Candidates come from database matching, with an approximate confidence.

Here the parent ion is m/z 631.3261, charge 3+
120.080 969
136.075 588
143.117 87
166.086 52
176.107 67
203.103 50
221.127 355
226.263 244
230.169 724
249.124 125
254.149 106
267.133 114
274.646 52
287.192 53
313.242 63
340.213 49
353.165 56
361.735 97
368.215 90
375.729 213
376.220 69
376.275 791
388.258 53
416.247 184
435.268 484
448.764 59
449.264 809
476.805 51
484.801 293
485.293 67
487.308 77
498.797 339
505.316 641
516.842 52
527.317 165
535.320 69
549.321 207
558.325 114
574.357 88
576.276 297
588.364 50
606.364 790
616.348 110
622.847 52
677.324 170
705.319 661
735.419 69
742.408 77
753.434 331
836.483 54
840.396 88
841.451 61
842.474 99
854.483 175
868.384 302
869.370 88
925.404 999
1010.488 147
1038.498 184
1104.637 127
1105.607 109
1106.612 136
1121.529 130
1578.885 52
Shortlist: {"[TMT6plex]-WC[Carbamidomethyl]EYGLTFTEK[TMT6plex]": 0.99}
Formula: C82[13C]8H132N16[15N]2O24S | Share of listed intensity explained: 63% | Backbone bonds with an ion: 10 of 10 | Species: Homo sapiens | Precursor neutral mass: 1890.956 Da | Stretches of unproven order: none
Ions assigned: y1 = 376.275; y2 = 505.316; y3 = 606.364; y4 = 753.434; y5 = 854.483; b1 = 416.247; b2 = 576.276; b3 = 705.319; b4 = 868.384; b5 = 925.404; b6 = 1038.498; y2-H2O = 487.308; y4-H2O = 735.419; y4-H2O++ = 368.215; b7-H2O = 1121.529; a1 = 388.258; a3 = 677.324; a6 = 1010.488; int TF-CO = 221.127; int TF = 249.124; F immonium = 120.080; Y immonium = 136.075; tag ion = 230.169

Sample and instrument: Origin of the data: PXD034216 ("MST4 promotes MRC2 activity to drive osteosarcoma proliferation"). Organism(s): Homo sapiens. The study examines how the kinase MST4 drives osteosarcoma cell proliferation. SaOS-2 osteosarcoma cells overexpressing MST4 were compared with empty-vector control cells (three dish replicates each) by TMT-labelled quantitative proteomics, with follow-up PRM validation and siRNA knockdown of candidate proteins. Recorded for this sample: strain: SaOS-2; material: osteosarcoma cells; tmt mix: MST4 overexpression and empty vector control, three replicates each. The protein sample was treated with trypsin for digestion. Setup: Orbitrap Fusion, HCD.